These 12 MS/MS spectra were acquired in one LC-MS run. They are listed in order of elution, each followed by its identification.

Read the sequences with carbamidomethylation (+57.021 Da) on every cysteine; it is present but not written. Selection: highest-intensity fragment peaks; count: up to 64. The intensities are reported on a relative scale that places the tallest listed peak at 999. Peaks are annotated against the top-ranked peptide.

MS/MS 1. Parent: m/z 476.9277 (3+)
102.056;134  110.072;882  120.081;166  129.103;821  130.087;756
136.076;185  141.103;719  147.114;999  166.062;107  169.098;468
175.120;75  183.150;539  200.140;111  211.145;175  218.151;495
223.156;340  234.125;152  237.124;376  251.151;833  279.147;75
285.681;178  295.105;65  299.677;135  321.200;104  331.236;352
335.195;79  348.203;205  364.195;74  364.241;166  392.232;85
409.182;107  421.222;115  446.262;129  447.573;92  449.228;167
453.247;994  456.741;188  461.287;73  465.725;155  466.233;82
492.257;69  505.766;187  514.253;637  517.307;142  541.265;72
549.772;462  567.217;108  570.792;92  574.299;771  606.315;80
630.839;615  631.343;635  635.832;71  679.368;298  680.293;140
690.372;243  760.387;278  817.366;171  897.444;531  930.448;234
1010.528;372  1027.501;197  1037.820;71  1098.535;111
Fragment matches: 147.114 [y1 +K]; 218.151 [y2 +A]; 331.236 [y3 +L]; 446.262 [y4 +D]; 631.343 [y6 +NA]; 760.387 [y7 +E]; 897.444 [y8 +H]; 449.228 [y8++]; 1010.528 [y9 +L]; 505.766 [y9++]; 574.299 [y10++ +H]; 630.839 [y11++ +L]; 679.368 [y12++ +P]; 453.247 [y12+++]; 169.098 [b2 +AP]; 335.195 [b6++]; 456.741 [b8++ +EN]; 492.257 [b9++ +A]; 1098.535 [b10 +D]; 549.772 [b10++]; 606.315 [b11++ +L]; 129.103 [y1-H2O]; 130.087 [y1-NH3]; 200.140 [y2-H2O]; 541.265 [b10-NH3++]; 141.103 [a2]; 183.150 [int(PL-CO)]; 211.145 [int(PL)]; 223.156 [int(LH-CO)]; 251.151 [int(LH)]; 348.203 [int(PLH)]; 461.287 [int(PLHL)]; 102.056 [imm(E)]; 110.072 [imm(H)]
Candidate: APLHLHENADLAK (99%)

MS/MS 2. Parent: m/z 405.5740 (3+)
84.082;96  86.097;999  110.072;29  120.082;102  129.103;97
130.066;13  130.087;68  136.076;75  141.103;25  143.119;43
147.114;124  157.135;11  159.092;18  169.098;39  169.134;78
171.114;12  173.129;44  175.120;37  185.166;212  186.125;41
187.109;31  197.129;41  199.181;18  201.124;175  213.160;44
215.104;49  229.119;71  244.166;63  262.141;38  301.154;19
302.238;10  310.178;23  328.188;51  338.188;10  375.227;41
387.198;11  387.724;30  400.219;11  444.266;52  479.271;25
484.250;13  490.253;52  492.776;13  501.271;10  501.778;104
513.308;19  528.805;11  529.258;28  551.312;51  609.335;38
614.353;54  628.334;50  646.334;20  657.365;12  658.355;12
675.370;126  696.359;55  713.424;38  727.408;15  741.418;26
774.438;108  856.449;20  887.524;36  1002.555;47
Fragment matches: 147.114 [y1 +K]; 675.370 [y6]; 338.188 [y6++]; 887.524 [y8 +VI]; 444.266 [y8++]; 1002.555 [y9 +D]; 501.778 [y9++]; 551.312 [y10++ +V]; 213.160 [b2 +IV]; 328.188 [b3 +D]; 129.103 [y1-H2O]; 130.087 [y1-NH3]; 130.066 [y2-NH3++]; 501.271 [y4-H2O]; 657.365 [y6-H2O]; 492.776 [y9-H2O++]; 310.178 [b3-H2O]; 185.166 [a2]; 186.125 [int(GK)]; 187.109 [int(VD-CO)]; 215.104 [int(VD)]; 301.154 [int(GKD)]; 400.219 [int(VGKD)]; 84.082 [imm(K-NH3)]; 86.097 [imm(L/I)]
Candidate: IVDVIVGKDEK (90%) / IVDIVVGKDEK (5%)
The order of two neighbouring residues is in doubt.

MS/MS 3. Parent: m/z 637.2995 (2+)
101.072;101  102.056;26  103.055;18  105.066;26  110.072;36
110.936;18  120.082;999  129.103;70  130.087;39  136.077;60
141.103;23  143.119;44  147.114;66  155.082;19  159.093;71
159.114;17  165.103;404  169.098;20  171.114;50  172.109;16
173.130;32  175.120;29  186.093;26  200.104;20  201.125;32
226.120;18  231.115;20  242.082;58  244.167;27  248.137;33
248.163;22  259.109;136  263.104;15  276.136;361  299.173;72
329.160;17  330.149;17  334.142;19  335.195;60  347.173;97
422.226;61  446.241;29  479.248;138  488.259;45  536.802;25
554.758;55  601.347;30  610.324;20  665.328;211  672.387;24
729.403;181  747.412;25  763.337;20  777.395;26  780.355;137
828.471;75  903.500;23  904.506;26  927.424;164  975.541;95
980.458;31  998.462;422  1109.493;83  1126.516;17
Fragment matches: 147.114 [y1 +K]; 248.163 [y2 +T]; 335.195 [y3 +S]; 422.226 [y4 +S]; 479.248 [y5 +G]; 665.328 [y6 +W]; 780.355 [y7 +D]; 927.424 [y8 +F]; 998.462 [y9 +A]; 1126.516 [y10 +Q]; 276.136 [b2 +FQ]; 347.173 [b3 +A]; 129.103 [y1-H2O]; 130.087 [y1-NH3]; 980.458 [y9-H2O]; 1109.493 [y10-NH3]; 554.758 [y10-H2O++]; 259.109 [b2-NH3]; 329.160 [b3-H2O]; 330.149 [b3-NH3]; 172.109 [int(QA-CO)]; 200.104 [int(QA)]; 263.104 [int(FD)]; 334.142 [int(AFD)]; 101.072 [imm(Q)]; 120.082 [imm(F)]; 159.093 [imm(W)]
Candidate: FQAFDWGSSTK (99%)

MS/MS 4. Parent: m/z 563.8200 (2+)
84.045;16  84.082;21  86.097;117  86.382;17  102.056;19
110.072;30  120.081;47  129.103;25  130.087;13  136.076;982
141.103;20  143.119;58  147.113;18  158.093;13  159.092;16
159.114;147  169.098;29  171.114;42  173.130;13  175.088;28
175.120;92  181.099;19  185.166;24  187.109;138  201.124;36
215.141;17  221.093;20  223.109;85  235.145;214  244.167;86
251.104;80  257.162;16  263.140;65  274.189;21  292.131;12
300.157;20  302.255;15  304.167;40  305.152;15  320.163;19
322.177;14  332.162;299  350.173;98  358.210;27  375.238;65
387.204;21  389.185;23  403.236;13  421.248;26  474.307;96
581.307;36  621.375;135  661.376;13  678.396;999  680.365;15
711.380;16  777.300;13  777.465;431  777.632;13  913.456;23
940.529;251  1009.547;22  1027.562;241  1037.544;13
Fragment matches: 175.120 [y1 +R]; 274.189 [y2 +V]; 375.238 [y3 +T]; 474.307 [y4 +V]; 621.375 [y5 +F]; 678.396 [y6 +G]; 777.465 [y7 +V]; 940.529 [y8 +Y]; 1027.562 [y9 +S]; 187.109 [b2 +VS]; 350.173 [b3 +Y]; 158.093 [y1-NH3]; 257.162 [y2-NH3]; 358.210 [y3-NH3]; 661.376 [y6-NH3]; 1009.547 [y9-H2O]; 169.098 [b2-H2O]; 332.162 [b3-H2O]; 159.114 [a2]; 322.177 [a3]; 173.130 [int(VT-CO)]; 201.124 [int(VT)]; 223.109 [int(SY-CO)]; 235.145 [int(YV-CO)]; 251.104 [int(SY)]; 263.140 [int(YV)]; 304.167 [int(VGF)]; 320.163 [int(YVG)]; 403.236 [int(VGFV)]; 120.081 [imm(F)]; 136.076 [imm(Y)]
Candidate: VSYVGFVTVR (99%)

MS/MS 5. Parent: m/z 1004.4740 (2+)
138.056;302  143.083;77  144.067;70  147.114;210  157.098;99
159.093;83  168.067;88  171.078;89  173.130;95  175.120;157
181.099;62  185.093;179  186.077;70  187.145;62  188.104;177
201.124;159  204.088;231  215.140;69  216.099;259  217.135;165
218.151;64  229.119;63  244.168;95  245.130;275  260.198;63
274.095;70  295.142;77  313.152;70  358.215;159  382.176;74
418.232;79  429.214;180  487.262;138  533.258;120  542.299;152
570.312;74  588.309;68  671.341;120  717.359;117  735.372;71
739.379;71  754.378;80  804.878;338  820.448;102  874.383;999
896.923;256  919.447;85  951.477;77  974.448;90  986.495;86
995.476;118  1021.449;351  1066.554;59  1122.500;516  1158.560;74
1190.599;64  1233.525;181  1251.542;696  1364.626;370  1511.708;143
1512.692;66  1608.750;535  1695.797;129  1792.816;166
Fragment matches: 147.114 [y1 +K]; 218.151 [y2 +A]; 418.232 [y4 +EA]; 533.258 [y5 +D]; 874.383 [y8 +PED]; 1021.449 [y9 +F]; 1122.500 [y10 +T]; 1251.542 [y11 +E]; 1364.626 [y12 +I]; 1511.708 [y13 +F]; 1608.750 [y14 +P]; 804.878 [y14++]; 1695.797 [y15 +S]; 896.923 [y16++ +P]; 216.099 [b2 +NT]; 313.152 [b3 +P]; 201.124 [y2-NH3]; 1233.525 [y11-H2O]; 295.142 [b3-H2O]; 382.176 [b4-H2O]; 739.379 [b7-H2O]; 188.104 [a2]; 143.083 [int(AA)]; 157.098 [int(PS-CO)]; 185.093 [int(PS)]; 217.135 [int(PF-CO)]; 245.130 [int(PF)]; 358.215 [int(PFI)]; 429.214 [int(PSPF)]; 542.299 [int(PSPFI)]; 588.309 [int(PFIET)]; 671.341 [int(PSPFIE)]; 735.372 [int(PFIETF)]
Candidate: NTPSPFIETFPEDDEAAK (90%)

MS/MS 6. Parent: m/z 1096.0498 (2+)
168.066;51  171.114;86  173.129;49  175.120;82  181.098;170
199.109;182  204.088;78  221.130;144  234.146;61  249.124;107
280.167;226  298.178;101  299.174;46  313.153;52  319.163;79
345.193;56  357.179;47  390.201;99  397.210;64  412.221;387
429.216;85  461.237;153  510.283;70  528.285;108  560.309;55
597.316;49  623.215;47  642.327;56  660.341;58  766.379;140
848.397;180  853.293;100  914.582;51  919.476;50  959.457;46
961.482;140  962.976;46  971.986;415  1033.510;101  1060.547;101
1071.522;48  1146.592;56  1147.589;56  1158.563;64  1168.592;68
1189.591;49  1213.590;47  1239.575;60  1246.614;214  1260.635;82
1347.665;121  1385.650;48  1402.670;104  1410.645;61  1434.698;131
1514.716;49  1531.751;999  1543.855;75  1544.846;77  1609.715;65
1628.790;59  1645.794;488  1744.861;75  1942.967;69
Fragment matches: 319.163 [y3 +GDK]; 390.201 [y4 +A]; 461.237 [y5 +A]; 560.309 [y6 +V]; 848.397 [y8 +CQ]; 961.482 [y9 +I]; 1060.547 [y10 +V]; 1189.591 [y11 +E]; 1246.614 [y12 +G]; 1347.665 [y13 +T]; 1434.698 [y14 +S]; 1531.751 [y15 +P]; 766.379 [y15++]; 1645.794 [y16 +N]; 1744.861 [y17 +V]; 1942.967 [y19 +PT]; 971.986 [y19++]; 249.124 [b2 +TF]; 660.341 [b6]; 1514.716 [y15-NH3]; 962.976 [y19-H2O++]; 429.216 [b4-H2O]; 528.285 [b5-H2O]; 642.327 [b6-H2O]; 1213.590 [b12-NH3]; 221.130 [a2]; 171.114 [int(VA)]; 181.098 [int(PT-H2O)]; 199.109 [int(PT)]; 280.167 [int(PTV-H2O)]; 298.178 [int(PTV)]; 299.174 [int(QVA)]; 412.221 [int(PTVN)]
Candidate: TFPTVNPSTGEVICQVAAGDK (99%)

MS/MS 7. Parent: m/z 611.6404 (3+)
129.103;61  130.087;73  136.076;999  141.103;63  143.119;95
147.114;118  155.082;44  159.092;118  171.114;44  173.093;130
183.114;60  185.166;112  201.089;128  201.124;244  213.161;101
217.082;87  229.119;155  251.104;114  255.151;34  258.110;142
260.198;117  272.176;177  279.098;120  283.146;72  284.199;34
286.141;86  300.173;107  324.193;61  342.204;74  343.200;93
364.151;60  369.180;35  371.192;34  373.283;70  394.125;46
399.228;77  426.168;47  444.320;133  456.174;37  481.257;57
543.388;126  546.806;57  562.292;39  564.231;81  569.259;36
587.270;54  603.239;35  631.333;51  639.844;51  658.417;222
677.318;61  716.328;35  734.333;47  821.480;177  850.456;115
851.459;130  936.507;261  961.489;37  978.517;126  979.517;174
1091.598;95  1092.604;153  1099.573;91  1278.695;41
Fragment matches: 147.114 [y1 +K]; 260.198 [y2 +I]; 373.283 [y3 +L]; 444.320 [y4 +A]; 543.388 [y5 +V]; 658.417 [y6 +D]; 821.480 [y7 +Y]; 936.507 [y8 +D]; 1099.573 [y9 +Y]; 201.089 [b2 +AE]; 258.110 [b3 +G]; 371.192 [b4 +I]; 587.270 [b6 +SE]; 734.333 [b7 +F]; 129.103 [y1-H2O]; 130.087 [y1-NH3]; 569.259 [b6-H2O]; 716.328 [b7-H2O]; 173.093 [a2]; 343.200 [a4]; 143.119 [int(GI-CO)]; 171.114 [int(GI)]; 183.114 [int(IS-H2O)]; 201.124 [int(IS)]; 217.082 [int(SE)]; 251.104 [int(YD-CO)]; 279.098 [int(YD)]; 284.199 [int(VAL)]; 286.141 [int(DVA)]; 364.151 [int(SEF)]; 394.125 [int(DYD)]; 399.228 [int(DVAL)]; 426.168 [int(FYD)]; 136.076 [imm(Y)]
Candidate: AEGISEFYDYDVALIK (99%)

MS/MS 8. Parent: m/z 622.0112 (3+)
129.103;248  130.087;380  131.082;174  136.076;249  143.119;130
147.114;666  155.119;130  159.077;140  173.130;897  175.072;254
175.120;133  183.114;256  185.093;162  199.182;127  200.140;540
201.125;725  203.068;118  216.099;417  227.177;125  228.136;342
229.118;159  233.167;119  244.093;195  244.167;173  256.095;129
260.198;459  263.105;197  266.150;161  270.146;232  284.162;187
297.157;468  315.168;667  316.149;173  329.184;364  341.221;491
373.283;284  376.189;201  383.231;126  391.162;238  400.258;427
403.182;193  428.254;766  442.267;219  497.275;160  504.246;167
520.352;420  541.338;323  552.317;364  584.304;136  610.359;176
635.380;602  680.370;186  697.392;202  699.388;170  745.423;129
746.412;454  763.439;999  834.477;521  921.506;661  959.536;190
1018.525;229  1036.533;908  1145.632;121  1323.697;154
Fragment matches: 147.114 [y1 +K]; 260.198 [y2 +I]; 373.283 [y3 +L]; 520.352 [y4 +F]; 635.380 [y5 +D]; 763.439 [y6 +Q]; 834.477 [y7 +A]; 921.506 [y8 +S]; 1036.533 [y9 +D]; 1323.697 [y12 +SSL]; 201.125 [b2 +VT]; 315.168 [b3 +N]; 428.254 [b4 +I]; 541.338 [b5 +L]; 129.103 [y1-H2O]; 130.087 [y1-NH3]; 745.423 [y6-H2O]; 746.412 [y6-NH3]; 1018.525 [y9-H2O]; 183.114 [b2-H2O]; 297.157 [b3-H2O]; 610.359 [b6-H2O]; 697.392 [b7-H2O]; 173.130 [a2]; 400.258 [a4]; 131.082 [int(SA-CO)]; 159.077 [int(SA)]; 175.072 [int(SS)]; 199.182 [int(IL-CO)]; 200.140 [int(NI-CO)]; 203.068 [int(DS)]; 216.099 [int(TN)]; 227.177 [int(IL)]; 228.136 [int(NI)]; 229.118 [int(LD)]; 244.093 [int(QD)]; 263.105 [int(DF)]; 329.184 [int(TNI)]; 341.221 [int(NIL)]; 376.189 [int(DFL)]; 391.162 [int(QDF)]; 403.182 [int(SSLD)]; 442.267 [int(TNIL)]; 504.246 [int(QDFL)]
Candidate: VTNILSSLDSAQDFLIK (99%)

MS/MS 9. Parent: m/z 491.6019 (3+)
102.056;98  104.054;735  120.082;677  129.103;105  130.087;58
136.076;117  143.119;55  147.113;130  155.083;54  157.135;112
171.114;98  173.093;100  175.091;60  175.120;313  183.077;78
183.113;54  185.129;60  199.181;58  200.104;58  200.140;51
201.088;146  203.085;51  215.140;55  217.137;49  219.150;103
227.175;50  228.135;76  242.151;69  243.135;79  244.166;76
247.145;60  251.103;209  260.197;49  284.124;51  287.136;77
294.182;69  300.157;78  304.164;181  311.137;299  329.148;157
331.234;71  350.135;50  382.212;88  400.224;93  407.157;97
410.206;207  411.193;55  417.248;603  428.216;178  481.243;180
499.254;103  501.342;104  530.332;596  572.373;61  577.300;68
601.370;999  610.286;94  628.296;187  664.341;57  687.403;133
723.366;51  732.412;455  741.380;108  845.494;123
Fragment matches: 175.120 [y1 +R]; 304.164 [y2 +E]; 417.248 [y3 +L]; 530.332 [y4 +L]; 601.370 [y5 +A]; 732.412 [y6 +M]; 845.494 [y7 +L]; 201.088 [b2 +EA]; 329.148 [b3 +Q]; 428.216 [b4 +V]; 499.254 [b5 +A]; 628.296 [b6 +E]; 741.380 [b7 +L]; 287.136 [y2-NH3]; 400.224 [y3-NH3]; 183.077 [b2-H2O]; 311.137 [b3-H2O]; 410.206 [b4-H2O]; 411.193 [b4-NH3]; 481.243 [b5-H2O]; 610.286 [b6-H2O]; 723.366 [b7-H2O]; 102.056 [a1]; 173.093 [a2]; 143.119 [int(VA-CO)]; 157.135 [int(AL-CO)]; 171.114 [int(VA)]; 175.091 [int(MA-CO)]; 185.129 [int(AL)]; 199.181 [int(LL-CO)]; 200.104 [int(AQ)]; 200.140 [int(QV-CO)]; 203.085 [int(MA)]; 215.140 [int(EL-CO)]; 227.175 [int(LL)]; 228.135 [int(QV)]; 243.135 [int(EL)]; 300.157 [int(VAE)]; 104.054 [imm(M)]
Candidate: EAQVAELMALLER (99%)

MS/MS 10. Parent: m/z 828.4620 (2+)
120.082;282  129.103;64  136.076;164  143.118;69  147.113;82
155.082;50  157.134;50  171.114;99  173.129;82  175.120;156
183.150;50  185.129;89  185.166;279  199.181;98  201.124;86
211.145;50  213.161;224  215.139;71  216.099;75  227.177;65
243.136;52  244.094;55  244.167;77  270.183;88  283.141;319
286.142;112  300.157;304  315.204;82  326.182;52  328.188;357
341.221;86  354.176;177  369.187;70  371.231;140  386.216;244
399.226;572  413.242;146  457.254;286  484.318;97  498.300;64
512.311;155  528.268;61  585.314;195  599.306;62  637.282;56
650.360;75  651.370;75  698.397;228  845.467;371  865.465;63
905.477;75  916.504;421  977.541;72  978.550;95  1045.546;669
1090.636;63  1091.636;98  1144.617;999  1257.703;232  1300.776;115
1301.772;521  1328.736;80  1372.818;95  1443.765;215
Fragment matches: 175.120 [y1 +R]; 386.216 [y3 +PN]; 457.254 [y4 +A]; 585.314 [y5 +Q]; 698.397 [y6 +L]; 845.467 [y7 +F]; 916.504 [y8 +A]; 1045.546 [y9 +E]; 1144.617 [y10 +V]; 1257.703 [y11 +I]; 1328.736 [y12 +A]; 1443.765 [y13 +D]; 213.161 [b2 +LV]; 328.188 [b3 +D]; 399.226 [b4 +A]; 512.311 [b5 +I]; 369.187 [y3-NH3]; 185.166 [a2]; 371.231 [a4]; 484.318 [a5]; 157.134 [int(AI-CO)]; 185.129 [int(AI)]; 283.141 [int(APN)]; 286.142 [int(VDA)]; 300.157 [int(DAI)]; 413.242 [int(AIVE)]; 120.082 [imm(F)]
Candidate: LVDAIVEAFLQAPNR (99%)

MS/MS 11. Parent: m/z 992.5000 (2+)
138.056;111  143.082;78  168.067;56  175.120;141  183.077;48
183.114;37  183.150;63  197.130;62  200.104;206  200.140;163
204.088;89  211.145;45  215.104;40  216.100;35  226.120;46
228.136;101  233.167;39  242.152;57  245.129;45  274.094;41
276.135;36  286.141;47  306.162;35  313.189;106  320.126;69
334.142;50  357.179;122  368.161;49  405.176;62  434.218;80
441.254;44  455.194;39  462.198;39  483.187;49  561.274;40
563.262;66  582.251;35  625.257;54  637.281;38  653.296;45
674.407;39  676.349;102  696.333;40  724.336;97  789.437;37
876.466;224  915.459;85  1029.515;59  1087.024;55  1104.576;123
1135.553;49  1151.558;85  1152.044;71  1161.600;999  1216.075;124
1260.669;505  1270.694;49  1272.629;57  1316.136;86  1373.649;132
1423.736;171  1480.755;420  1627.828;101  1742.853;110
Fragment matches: 175.120 [y1 +R]; 306.162 [y2 +M]; 434.218 [y3 +Q]; 563.262 [y4 +E]; 676.349 [y5 +L]; 789.437 [y6 +I]; 876.466 [y7 +S]; 1104.576 [y9 +ID]; 1161.600 [y10 +G]; 1260.669 [y11 +V]; 1423.736 [y12 +Y]; 1480.755 [y13 +G]; 1627.828 [y14 +F]; 1742.853 [y15 +D]; 143.082 [b2 +AA]; 242.152 [b3 +V]; 357.179 [b4 +D]; 561.274 [b6 +FG]; 724.336 [b7 +Y]; 215.104 [int(VD)]; 286.141 [int(AVD)]; 320.126 [int(DFG)]; 368.161 [int(FGY)]; 483.187 [int(DFGY)]
Candidate: AAVDFGYVGIDSILEQMR (99%)

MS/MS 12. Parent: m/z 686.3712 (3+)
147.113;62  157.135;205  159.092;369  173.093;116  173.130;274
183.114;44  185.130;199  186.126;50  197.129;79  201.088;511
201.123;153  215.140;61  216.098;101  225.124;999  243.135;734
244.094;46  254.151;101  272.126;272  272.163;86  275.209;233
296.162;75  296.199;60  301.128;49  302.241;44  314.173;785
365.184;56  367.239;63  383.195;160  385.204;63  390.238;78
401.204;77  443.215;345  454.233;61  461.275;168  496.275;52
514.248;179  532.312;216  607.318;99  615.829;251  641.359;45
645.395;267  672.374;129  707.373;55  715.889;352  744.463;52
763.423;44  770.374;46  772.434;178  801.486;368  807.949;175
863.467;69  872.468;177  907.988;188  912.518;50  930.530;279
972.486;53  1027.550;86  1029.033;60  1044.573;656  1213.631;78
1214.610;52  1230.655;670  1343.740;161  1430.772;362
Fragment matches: 147.113 [y1 +K]; 275.209 [y2 +K]; 390.238 [y3 +D]; 461.275 [y4 +A]; 532.312 [y5 +A]; 645.395 [y6 +L]; 744.463 [y7 +V]; 801.486 [y8 +G]; 930.530 [y9 +E]; 1044.573 [y10 +N]; 1230.655 [y11 +W]; 615.829 [y11++]; 1343.740 [y12 +L]; 672.374 [y12++]; 1430.772 [y13 +S]; 715.889 [y13++]; 772.434 [y14++ +I]; 807.949 [y15++ +A]; 872.468 [y16++ +E]; 907.988 [y17++ +A]; 243.135 [b2 +(+42.01)-SL]; 314.173 [b3 +A]; 443.215 [b4 +E]; 514.248 [b5 +A]; 912.518 [y9-H2O]; 1027.550 [y10-NH3]; 1213.631 [y11-NH3]; 607.318 [y11-NH3++]; 707.373 [y13-NH3++]; 763.423 [y14-H2O++]; 863.467 [y16-H2O++]; 225.124 [b2-H2O]; 296.162 [b3-H2O]; 215.140 [a2]; 157.135 [int(LA-CO)]; 173.093 [int(AE-CO)]; 173.130 [int(IS-CO)]; 183.114 [int(IS-H2O)]; 185.130 [int(LA)]; 201.088 [int(AE)]; 201.123 [int(IS)]; 216.098 [int(NE-CO)]; 244.094 [int(NE)]; 254.151 [int(AIS-H2O)]; 272.126 [int(AEA)]; 272.163 [int(AIS)]; 301.128 [int(WN)]; 401.204 [int(EAIS)]; 159.092 [imm(W)]
Candidate: (+42.01)-SLAEAISLWNEGVLAADKK (99%)

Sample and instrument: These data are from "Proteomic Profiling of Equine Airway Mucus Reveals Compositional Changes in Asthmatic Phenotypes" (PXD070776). The specimen is from Equus caballus. Recorded for this sample: material: airway mucus from bronchoalveolar lavage fluid; extract: Alcian Blue precipitated mucus pellet, FASP tryptic digest. Digestion was done with trypsin. Setup: Q Exactive HF, HCD.